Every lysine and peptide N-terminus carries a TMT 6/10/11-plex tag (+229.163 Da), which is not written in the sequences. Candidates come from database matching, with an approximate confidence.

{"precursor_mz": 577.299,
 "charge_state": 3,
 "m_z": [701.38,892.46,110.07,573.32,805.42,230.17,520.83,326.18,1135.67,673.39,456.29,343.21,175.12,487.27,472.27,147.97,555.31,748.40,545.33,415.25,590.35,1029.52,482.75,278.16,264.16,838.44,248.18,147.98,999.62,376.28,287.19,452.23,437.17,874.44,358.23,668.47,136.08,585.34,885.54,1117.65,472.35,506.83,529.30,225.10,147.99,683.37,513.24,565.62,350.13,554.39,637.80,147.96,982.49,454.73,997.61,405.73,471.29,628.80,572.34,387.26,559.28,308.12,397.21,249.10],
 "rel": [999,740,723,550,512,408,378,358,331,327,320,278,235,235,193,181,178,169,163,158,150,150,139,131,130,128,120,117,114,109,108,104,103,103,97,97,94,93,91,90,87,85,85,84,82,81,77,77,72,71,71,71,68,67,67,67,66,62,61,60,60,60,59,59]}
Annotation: {"H immonium": 110.07, "Y immonium": 136.08, "y1": 175.12, "int. HS": 225.10, "cleaved tag": 230.17, "b1": 287.19, "int. SGY": 308.12, "y3-NH3": 326.18, "y3": 343.21, "int. GYE": 350.13, "a2": 387.26, "b2": 415.25, "int. SGYE": 437.17, "y4": 456.29, "b3": 472.27, "b8-H2O^2": 482.75, "a4": 545.33, "b4-H2O": 555.31, "b4": 573.32, "y5": 585.34, "b10-H2O^2": 628.80, "b10^2": 637.80, "a5": 673.39, "b5-H2O": 683.37, "b5": 701.38, "y6": 748.40, "y7": 805.42, "b6": 838.44, "y8-H2O": 874.44, "y8": 892.46, "b8": 982.49, "y9": 1029.52}
Proposed peptide: GQGTQHSGYEIPAR (confidence 99%)
PTMs: only the fixed ones
Theoretical neutral mass: 1728.8746 Da
Backbone bonds with an ion: 12 of 13
Protein: Kinesin light chain (KLC4, A0A8C0NA31)
Organism: Canis lupus
Observed mass: 1728.875 Da

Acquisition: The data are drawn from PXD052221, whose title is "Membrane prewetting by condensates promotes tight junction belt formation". organism=Canis lupus familiaris. The sample: strain: MDCK-II. Digestion protease: trypsin. For these measurements the instrument was Orbitrap Fusion Lumos.